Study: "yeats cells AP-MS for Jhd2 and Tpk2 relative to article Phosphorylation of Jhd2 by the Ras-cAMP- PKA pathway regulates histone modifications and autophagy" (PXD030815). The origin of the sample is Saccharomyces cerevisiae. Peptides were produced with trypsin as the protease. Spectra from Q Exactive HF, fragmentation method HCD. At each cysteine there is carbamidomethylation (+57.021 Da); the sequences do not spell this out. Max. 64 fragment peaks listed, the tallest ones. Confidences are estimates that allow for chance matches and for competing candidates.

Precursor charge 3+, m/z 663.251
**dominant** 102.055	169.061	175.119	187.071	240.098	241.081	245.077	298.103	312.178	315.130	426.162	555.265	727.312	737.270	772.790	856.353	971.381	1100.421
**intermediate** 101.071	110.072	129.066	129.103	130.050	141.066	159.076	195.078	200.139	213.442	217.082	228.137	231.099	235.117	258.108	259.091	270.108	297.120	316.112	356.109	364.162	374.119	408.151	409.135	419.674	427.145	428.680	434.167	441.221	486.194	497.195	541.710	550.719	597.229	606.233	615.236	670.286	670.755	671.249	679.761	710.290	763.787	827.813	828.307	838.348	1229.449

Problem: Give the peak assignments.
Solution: y(1) +R = 175.12, y(2) +H = 312.18, y(3) +E = 441.22, y(4) +N = 555.27, y(5) +D = 670.29, y(6) +G = 727.31, y(6)++ = 364.16, y(7) +E = 856.35, y(7)++ = 428.68, y(8) +D = 971.38, y(8)++ = 486.19, y(9) +E = 1100.42, y(9)++ = 550.72, y(10)++ +E = 615.24, y(11)++ +E = 679.76, y(12)++ +D = 737.27, y(13)++ +A = 772.79, b(2) +EG = 187.07, b(3) +E = 316.11, y(6)-NH3 = 710.29, y(7)-H2O = 838.35, y(7)-H2O++ = 419.67, y(9)-H2O++ = 541.71, y(10)-H2O++ = 606.23, y(11)-H2O++ = 670.76, y(11)-NH3++ = 671.25, y(13)-H2O++ = 763.79, y(14)-H2O++ = 827.81, y(14)-NH3++ = 828.31, b(2)-H2O = 169.06, b(3)-H2O = 298.10, b(4)-H2O = 426.16, b(4)-NH3 = 427.15, b(5)-H2O = 497.20, a(1) = 102.06, a(2) = 159.08, internal DE-CO = 217.08, internal EE-CO = 231.10, internal EQ-H2O = 240.10, internal EE-H2O = 241.08, internal DE = 245.08, internal EQ = 258.11, internal EE = 259.09, internal GEQ-H2O = 297.12, internal GEQ = 315.13, internal DEE-H2O = 356.11, internal DEE = 374.12, imm. Q = 101.07, imm. H = 110.07

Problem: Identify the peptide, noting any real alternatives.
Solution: EGEQADEEEDEGDNEHR
Certainty: 99%

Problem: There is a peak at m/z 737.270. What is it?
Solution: Assignment for m/z 737.270: y(12)++, i.e. the last 12 residues (DEEEDEGDNEHR), charge 2+.